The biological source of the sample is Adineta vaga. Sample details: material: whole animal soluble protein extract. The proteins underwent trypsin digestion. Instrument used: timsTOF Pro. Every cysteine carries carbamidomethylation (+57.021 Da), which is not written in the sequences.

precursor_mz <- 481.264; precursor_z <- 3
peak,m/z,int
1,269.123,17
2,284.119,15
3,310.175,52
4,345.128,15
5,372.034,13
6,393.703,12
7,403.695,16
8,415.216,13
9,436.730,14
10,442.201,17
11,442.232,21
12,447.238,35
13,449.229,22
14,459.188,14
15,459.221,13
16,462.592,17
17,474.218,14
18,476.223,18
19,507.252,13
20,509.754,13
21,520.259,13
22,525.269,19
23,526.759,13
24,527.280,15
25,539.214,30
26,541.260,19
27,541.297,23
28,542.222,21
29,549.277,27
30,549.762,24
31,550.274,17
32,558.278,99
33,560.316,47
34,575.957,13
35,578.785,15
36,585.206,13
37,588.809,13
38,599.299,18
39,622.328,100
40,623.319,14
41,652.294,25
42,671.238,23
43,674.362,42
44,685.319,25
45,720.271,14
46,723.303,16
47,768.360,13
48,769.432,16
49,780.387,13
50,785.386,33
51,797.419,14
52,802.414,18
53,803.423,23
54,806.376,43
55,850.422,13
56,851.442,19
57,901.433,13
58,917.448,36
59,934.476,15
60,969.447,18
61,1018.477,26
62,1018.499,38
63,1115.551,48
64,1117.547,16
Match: VVKPTDQNIHYK
Posterior probability: 99%
Could also be: n/a
Mods: none; Chemical formula: C65H104N18O19; Share of listed intensity explained: 45%; Cleavages seen: 9 of 11; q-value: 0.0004; Precursor neutral mass: 1440.770 Da
Fragment matches: 622.33 y10^2+; 558.28 y9^2+; 310.18 y2; 1115.55 y9; 560.32 y4; 674.36 y5; 1018.50 y8; 917.45 y7; 447.24 y3; 785.39 y6-17; 549.28 y9-18^2+; 549.76 y9-17^2+; 442.23 int KPTD; 802.41 y6; 415.22 y10^3+; 509.75 y8^2+; 459.22 y7^2+